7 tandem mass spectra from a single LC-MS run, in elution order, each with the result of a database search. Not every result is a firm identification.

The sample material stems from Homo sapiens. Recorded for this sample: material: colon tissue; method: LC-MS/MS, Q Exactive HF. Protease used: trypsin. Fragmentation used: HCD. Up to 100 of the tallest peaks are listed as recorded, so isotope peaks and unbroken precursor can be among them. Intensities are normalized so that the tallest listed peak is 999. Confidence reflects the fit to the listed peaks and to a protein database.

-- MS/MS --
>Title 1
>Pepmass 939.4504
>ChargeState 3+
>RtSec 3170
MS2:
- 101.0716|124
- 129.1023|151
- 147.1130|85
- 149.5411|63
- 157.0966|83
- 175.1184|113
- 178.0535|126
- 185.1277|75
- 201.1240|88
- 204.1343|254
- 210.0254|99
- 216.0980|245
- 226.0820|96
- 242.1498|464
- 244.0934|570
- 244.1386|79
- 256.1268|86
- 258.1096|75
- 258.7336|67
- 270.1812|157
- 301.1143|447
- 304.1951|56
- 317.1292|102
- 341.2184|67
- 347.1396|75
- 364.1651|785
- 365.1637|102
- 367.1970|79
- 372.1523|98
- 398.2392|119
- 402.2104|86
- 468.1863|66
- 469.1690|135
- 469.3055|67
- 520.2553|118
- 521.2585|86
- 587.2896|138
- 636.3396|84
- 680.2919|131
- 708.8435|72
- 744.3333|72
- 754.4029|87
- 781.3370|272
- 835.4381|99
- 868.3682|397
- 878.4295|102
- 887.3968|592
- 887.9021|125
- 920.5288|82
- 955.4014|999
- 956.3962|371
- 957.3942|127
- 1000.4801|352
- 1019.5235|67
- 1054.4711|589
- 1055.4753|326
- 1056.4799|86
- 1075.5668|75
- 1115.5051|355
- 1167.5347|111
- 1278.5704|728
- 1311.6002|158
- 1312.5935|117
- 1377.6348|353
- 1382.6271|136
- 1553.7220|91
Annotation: 147.1130 y1 +K | 204.1343 y2 +G | 364.1651 y3 +C[+57.0215] | 520.2553 y5 +GV | 781.3370 y7 +TC[+57.0215] | 868.3682 y8 +S | 955.4014 y9 +S | 1054.4711 y10 +V | 1167.5347 y11 +L | 1311.6002 y13 +GS | 1382.6271 y14 +A | 244.0934 b2 +NE | 301.1143 b3 +G | 372.1523 b4 +A | 680.2919 b8 | 129.1023 y1-H2O | 347.1396 y3-NH3 | 226.0820 b2-H2O | 468.1863 b6-H2O | 469.1690 b6-NH3 | 708.8435 b15-NH3++ | 216.0980 a2 | 157.0966 internal-GV | 185.1277 internal-AL | 201.1240 internal-SL | 242.1498 internal-LAG | 258.1096 internal-EGA | 317.1292 internal-C[+57.0215]GV | 636.3396 internal-PPPKTD | 101.0716 immonium Q | 521.2585 y5 iso1 | 956.3962 y9 iso1 | 957.3942 y9 iso2 | 1055.4753 y10 iso1 | 1056.4799 y10 iso2 | 1312.5935 y13 iso1
Peptide call: NEGAGGPPPKTDQALAGSLVSSTC[+57.0215]GVC[+57.0215]GK selected as M+1 [0.90]
Calculated monoisotopic mass: 2814.3276 Da
Bond coverage: 15 of 28

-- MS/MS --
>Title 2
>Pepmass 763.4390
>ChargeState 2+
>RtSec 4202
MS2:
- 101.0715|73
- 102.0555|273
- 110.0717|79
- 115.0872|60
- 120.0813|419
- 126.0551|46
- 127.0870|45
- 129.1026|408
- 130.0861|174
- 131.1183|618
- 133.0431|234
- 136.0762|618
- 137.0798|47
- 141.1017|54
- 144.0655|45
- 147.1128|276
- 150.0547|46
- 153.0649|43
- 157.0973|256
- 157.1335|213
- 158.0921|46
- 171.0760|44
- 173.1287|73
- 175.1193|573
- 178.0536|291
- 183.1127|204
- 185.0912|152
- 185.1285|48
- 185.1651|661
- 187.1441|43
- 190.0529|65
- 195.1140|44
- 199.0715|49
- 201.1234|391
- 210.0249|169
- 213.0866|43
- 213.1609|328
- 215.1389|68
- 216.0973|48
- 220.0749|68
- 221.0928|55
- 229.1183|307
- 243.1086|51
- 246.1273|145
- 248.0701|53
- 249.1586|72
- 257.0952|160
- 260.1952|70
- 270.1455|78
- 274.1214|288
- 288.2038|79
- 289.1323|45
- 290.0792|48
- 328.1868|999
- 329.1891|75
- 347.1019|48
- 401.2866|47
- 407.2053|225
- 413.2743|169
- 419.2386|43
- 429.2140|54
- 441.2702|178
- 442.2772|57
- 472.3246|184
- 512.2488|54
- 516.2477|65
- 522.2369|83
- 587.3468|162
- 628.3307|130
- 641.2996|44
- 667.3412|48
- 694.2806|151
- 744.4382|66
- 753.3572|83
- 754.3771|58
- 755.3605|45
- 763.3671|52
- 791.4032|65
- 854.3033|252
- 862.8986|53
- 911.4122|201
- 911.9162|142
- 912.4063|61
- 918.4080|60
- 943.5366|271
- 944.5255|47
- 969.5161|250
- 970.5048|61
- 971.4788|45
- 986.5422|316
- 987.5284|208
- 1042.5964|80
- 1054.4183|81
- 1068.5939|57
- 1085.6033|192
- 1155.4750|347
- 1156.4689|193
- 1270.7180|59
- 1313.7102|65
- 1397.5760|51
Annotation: 175.1193 y1 +R | 288.2038 y2 +I | 401.2866 y3 +L | 472.3246 y4 +A | 587.3468 y5 +D | 744.4382 y6 +R[+0.9840] | 986.5422 y8 +NQ | 1085.6033 y9 +V | 1313.7102 y11 +DL | 213.1609 b2 +LV | 328.1868 b3 +D | 441.2702 b4 +L | 158.0921 y1-NH3 | 969.5161 y8-NH3 | 1068.5939 y9-NH3 | 185.1651 a2 | 413.2743 a4 | 101.0715 immonium Q | 329.1891 b3 iso1 | 442.2772 b4 iso1
Peptide call: LVDLVNQR[+0.9840]DALIR [0.65]; or LVDLVNQ[+0.9840]RDALIR [0.30]

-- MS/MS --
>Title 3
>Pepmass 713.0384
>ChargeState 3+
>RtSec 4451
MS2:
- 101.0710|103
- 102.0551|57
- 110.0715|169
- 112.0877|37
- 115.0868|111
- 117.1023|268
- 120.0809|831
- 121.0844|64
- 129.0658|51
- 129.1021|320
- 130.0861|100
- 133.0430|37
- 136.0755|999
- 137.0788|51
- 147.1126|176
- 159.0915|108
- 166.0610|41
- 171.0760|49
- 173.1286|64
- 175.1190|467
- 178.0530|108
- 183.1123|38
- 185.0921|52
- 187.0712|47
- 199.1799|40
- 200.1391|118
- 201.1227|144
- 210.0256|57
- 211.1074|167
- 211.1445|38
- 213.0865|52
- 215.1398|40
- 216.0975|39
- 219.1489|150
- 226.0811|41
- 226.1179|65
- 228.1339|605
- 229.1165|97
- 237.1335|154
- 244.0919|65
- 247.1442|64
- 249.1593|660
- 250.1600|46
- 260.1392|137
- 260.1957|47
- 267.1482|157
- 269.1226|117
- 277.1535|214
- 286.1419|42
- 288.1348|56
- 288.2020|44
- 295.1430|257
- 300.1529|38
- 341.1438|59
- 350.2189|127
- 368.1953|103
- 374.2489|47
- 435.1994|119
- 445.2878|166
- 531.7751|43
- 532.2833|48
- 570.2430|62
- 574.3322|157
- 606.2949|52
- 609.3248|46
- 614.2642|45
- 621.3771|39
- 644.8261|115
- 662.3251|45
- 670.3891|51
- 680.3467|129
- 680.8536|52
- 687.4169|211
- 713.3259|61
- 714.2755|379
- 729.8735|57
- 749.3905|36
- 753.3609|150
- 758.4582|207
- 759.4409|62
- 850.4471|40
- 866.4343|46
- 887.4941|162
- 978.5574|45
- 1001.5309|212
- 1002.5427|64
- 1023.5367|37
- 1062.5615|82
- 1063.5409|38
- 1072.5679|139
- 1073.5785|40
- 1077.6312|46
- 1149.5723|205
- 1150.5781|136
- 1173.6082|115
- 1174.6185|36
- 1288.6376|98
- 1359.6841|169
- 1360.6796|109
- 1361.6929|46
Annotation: 175.1190 y1 +R | 374.2489 y3 +AK | 445.2878 y4 +A | 574.3322 y5 +E | 687.4169 y6 +L | 758.4582 y7 +A | 887.4941 y8 +E | 1001.5309 y9 +N | 1072.5679 y10 +A | 1173.6082 y11 +T | 1288.6376 y12 +D | 644.8261 y12++ | 1359.6841 y13 +A | 680.3467 y13++ | 729.8735 y14++ +V | 228.1339 b2 +VQ | 532.2833 b4 +R[+0.9840]F | 670.3891 y6-NH3 | 211.1074 b2-NH3 | 368.1953 b3-NH3 | 662.3251 b5-NH3 | 200.1391 a2 | 286.1419 internal-VAD | 101.0710 immonium Q | 102.0551 immonium E | 112.0877 immonium R-NH3 | 120.0809 immonium F | 121.0844 immonium F iso1 | 680.8536 y13++ iso1 | 1002.5427 y9 iso1 | 1073.5785 y10 iso1 | 1174.6185 y11 iso1 | 1360.6796 y13 iso1 | 1361.6929 y13 iso2
Peptide call: VQR[+0.9840]FFVADTANEALEAAKR [0.85]; or VQ[+0.9840]RFFVADTANEALEAAKR [0.15]
Calculated monoisotopic mass: 2136.0964 Da
Bond coverage: 15 of 18

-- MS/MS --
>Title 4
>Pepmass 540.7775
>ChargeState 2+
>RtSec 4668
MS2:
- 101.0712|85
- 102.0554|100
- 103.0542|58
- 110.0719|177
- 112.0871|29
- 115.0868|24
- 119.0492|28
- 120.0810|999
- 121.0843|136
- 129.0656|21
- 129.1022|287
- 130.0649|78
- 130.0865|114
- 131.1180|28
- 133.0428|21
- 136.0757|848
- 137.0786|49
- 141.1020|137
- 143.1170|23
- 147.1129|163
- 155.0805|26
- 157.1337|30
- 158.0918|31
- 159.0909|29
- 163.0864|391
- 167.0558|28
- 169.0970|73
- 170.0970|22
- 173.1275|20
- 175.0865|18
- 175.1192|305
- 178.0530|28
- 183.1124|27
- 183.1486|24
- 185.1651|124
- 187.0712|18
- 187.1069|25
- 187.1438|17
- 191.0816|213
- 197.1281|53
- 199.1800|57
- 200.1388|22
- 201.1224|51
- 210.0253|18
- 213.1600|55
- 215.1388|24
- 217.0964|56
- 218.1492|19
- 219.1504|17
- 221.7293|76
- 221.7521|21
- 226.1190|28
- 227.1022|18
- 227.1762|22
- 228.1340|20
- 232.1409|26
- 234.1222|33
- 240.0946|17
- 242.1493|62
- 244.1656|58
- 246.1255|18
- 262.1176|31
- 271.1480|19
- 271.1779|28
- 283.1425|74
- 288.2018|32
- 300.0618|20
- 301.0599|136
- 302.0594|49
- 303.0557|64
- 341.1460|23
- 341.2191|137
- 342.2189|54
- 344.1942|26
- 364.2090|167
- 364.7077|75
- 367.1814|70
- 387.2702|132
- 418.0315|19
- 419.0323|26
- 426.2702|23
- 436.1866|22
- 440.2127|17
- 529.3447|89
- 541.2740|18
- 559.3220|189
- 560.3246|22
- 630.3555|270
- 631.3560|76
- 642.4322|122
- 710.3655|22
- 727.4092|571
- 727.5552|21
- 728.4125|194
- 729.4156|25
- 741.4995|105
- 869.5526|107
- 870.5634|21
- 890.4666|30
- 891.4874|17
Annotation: 175.1192 y1 +R | 288.2018 y2 +L | 387.2702 y3 +V | 559.3220 y5 +GD | 630.3555 y6 +A | 727.4092 y7 +P | 364.2090 y7++ | 890.4666 y8 +Y | 191.0816 b1 +[+43.0058]-F | 158.0918 y1-NH3 | 271.1779 y2-NH3 | 163.0864 a1 | 101.0712 internal-AG-CO | 129.0656 internal-AG | 141.1020 internal-PA-CO | 169.0970 internal-PA | 185.1651 internal-VL-CO | 213.1600 internal-VL | 226.1190 internal-PAG | 341.1460 internal-PAGD | 440.2127 internal-PAGDV | 112.0871 immonium R-NH3 | 120.0810 immonium F | 136.0757 immonium Y | 121.0843 immonium F iso1 | 137.0786 immonium Y iso1 | 364.7077 y7++ iso1 | 560.3246 y5 iso1 | 631.3560 y6 iso1 | 728.4125 y7 iso1 | 729.4156 y7 iso2
Peptide call: [+43.0058]-FYPAGDVLR [0.99]
Calculated monoisotopic mass: 1079.5400 Da
Bond coverage: 7 of 8

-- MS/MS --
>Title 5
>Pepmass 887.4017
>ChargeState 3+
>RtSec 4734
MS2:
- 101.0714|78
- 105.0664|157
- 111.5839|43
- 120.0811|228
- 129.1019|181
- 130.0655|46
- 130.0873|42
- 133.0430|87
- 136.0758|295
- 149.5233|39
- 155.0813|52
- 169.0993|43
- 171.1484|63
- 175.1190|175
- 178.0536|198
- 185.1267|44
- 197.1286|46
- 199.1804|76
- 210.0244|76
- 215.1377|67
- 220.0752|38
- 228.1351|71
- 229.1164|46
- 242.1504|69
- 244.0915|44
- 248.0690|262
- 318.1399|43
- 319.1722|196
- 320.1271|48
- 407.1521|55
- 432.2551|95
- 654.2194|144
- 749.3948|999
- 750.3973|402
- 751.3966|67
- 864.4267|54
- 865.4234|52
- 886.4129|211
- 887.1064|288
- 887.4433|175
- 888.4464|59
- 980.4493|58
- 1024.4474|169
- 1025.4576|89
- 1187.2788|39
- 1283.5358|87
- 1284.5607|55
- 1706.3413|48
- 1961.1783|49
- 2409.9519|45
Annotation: 175.1190 y1 +R | 319.1722 y3 +GS | 432.2551 y4 +I | 749.3948 y7 +PGY | 864.4267 y8 +D | 1024.4474 y9 +C[+57.0215] | 1283.5358 y11 +C[+57.0215]V | 248.0690 b2 +SC[+57.0215] | 654.2194 b5 +YQD | 220.0752 a2 | 155.0813 internal-PG | 185.1267 internal-LA | 197.1286 internal-PV | 215.1377 internal-TL | 242.1504 internal-LQ | 244.0915 internal-QD | 101.0714 immonium Q | 133.0430 immonium C(cam) | 136.0758 immonium Y | 750.3973 y7 iso1 | 751.3966 y7 iso2 | 865.4234 y8 iso1 | 1025.4576 y9 iso1
Peptide call: SC[+57.0215]YQDPVTLQLAC[+57.0215]VC[+57.0215]DPGYIGSR selected as M+1 [0.80]; or SC[+57.0215]YQDPVTLQ[+0.9840]LAC[+57.0215]VC[+57.0215]DPGYIGSR [0.10]

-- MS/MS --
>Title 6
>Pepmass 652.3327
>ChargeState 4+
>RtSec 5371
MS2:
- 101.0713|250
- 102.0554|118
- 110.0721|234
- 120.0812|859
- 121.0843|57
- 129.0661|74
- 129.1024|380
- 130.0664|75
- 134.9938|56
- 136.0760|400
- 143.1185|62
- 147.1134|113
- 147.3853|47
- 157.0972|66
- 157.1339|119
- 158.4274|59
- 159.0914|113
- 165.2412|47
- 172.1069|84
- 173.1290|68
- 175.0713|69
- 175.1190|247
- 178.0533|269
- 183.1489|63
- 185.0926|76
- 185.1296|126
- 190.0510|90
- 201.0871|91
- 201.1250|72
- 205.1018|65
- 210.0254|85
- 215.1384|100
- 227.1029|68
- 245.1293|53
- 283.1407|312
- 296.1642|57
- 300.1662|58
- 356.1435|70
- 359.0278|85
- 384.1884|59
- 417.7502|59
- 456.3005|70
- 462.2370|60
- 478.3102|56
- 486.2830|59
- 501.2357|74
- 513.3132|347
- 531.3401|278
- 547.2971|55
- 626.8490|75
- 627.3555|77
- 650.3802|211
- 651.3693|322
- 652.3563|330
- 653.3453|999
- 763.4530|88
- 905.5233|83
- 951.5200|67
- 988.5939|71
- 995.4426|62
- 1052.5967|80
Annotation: 175.1190 y1 +R | 456.3005 y4 +PAL | 513.3132 y5 +G | 650.3802 y6 +H | 763.4530 y7 +L | 417.7502 y8++ +A | 905.5233 y9 +A | 1052.5967 y10 +F | 626.8490 y12++ +AE | 175.0713 b2 +SS | 283.1407 internal-PGQ | 356.1435 internal-PEE | 384.1884 internal-PGQT | 101.0713 immonium Q | 102.0554 immonium E | 110.0721 immonium H | 120.0812 immonium F | 121.0843 immonium F iso1 | 627.3555 y12++ iso1
Peptide call: SSPGQTPEEGAQALAEFAALHGPALR selected as M+1 [0.90]
Calculated monoisotopic mass: 2604.2932 Da
Bond coverage: 10 of 25

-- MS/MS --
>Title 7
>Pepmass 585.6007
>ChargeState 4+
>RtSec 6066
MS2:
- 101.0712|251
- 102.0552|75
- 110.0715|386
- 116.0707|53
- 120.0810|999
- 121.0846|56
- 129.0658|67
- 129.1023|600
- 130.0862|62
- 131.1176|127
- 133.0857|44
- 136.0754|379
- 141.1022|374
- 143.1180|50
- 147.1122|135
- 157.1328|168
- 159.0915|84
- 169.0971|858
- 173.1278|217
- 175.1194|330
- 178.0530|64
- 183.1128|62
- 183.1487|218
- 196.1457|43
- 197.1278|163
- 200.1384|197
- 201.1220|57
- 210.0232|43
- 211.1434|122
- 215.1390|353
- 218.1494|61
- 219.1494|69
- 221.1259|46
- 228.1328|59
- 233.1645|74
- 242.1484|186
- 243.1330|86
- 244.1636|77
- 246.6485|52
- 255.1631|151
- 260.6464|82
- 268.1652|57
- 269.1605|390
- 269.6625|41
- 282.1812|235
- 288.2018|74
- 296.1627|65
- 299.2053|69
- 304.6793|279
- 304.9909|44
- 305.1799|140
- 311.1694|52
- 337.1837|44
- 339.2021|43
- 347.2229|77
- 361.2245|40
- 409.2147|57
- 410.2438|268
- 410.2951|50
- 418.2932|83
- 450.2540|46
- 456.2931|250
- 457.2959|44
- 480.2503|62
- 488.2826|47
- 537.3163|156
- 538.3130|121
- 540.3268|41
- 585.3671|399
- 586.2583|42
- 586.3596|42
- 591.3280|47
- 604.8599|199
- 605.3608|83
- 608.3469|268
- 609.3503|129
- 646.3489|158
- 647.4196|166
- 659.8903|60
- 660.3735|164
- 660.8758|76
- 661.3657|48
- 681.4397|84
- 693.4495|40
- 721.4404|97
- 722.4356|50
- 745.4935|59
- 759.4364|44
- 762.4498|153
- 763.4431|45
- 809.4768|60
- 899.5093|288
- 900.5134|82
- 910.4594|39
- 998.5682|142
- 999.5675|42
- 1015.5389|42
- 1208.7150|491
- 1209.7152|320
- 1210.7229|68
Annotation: 175.1194 y1 +R | 288.2018 y2 +L | 647.4196 y5 +LFV | 762.4498 y6 +D | 899.5093 y7 +H | 450.2540 y7++ | 998.5682 y8 +V | 1208.7150 y10 +PI | 604.8599 y10++ | 809.4768 y14++ | 200.1384 b2 +KA | 299.2053 b3 +V | 537.3163 b5 +TH | 269.1605 b5++ | 608.3469 b6 +A | 304.6793 b6++ | 721.4404 b7 +I | 361.2245 b7++ | 659.8903 y11-H2O++ | 660.3735 y11-NH3++ | 183.1128 b2-NH3 | 282.1812 b3-NH3 | 141.1022 b3-H2O++ | 260.6464 b5-NH3++ | 591.3280 b6-NH3 | 296.1627 b6-NH3++ | 169.0971 internal-PA | 173.1278 internal-VT-CO | 183.1487 internal-IP-CO | 201.1220 internal-VT | 211.1434 internal-IP | 242.1484 internal-LQ | 339.2021 internal-LQP | 101.0712 immonium Q | 110.0715 immonium H | 120.0810 immonium F | 121.0846 immonium F iso1 | 269.6625 b5++ iso1 | 305.1799 b6++ iso1 | 605.3608 y10++ iso1 | 609.3503 b6 iso1 | 660.8758 y11-NH3++ iso1 | 900.5134 y7 iso1 | 999.5675 y8 iso1 | 1209.7152 y10 iso1 | 1210.7229 y10 iso2
Peptide call: KAVTHAIPALQPIVHDLFVLR selected as M+1 [0.90]
Calculated monoisotopic mass: 2337.3685 Da
Bond coverage: 12 of 20